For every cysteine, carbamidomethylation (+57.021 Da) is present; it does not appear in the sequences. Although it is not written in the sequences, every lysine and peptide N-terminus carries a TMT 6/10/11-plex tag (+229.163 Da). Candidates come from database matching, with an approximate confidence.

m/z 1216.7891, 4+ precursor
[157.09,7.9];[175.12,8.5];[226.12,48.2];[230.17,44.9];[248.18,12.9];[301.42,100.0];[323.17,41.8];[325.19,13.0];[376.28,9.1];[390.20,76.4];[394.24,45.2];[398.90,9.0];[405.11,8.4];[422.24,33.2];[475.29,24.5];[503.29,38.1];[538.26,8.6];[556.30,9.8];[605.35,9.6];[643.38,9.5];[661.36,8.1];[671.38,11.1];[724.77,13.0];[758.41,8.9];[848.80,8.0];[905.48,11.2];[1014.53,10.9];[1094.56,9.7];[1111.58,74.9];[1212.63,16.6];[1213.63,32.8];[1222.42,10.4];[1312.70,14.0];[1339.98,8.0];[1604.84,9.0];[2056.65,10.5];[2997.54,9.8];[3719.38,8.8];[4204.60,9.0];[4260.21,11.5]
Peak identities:
- 175.12: y1 +R
- 661.36: y6
- 1014.53: y9 +PQQ
- 1111.58: y10 +P
- 556.30: y10++
- 1212.63: y11 +T
- 390.20: b1 +C
- 503.29: b2 +I
- 671.38: b4 +PA
- 758.41: b5 +S
- 905.48: b6 +F
- 1094.56: y10-NH3
- 475.29: a2
- 643.38: a4
- 323.17: internal PPQ
- 325.19: internal PQV
- 405.11: internal CDE
- 422.24: internal PPQV
- 538.26: internal PPQQS
- 230.17: intact tag
First choice: CIPASFHCDEESDCPDRSDEFGCMPPQVVTPPQQSIQASR
ID confidence: highly likely
Mods: only the fixed ones; Calculated mass: 4863.1295 Da; Precursor mass error: -0.4 ppm; Backbone bonds with an ion: 10 of 39; Protein match: Basement membrane-specific heparan sulfate proteoglycan core protein (Hspg2, Q05793); Residues: 381-420; Organism: Mus musculus; Precursor neutral mass: 4863.127 Da; Order not fixed by the main ion series: P3-A4, H7-V29, P32-Q34, S35-S39

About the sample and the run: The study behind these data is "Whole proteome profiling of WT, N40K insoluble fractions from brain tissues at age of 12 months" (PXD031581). The sample was obtained from Mus musculus. The sample: run type: fraction series; material: hippocampus; time: 12 months of age; extract: RIPA-insoluble fraction (8 M urea, 2% SDS); tmt mix: wild type and N40K transgenic; fraction: 33. The digest was prepared with trypsin. Setup: Q Exactive HF, HCD.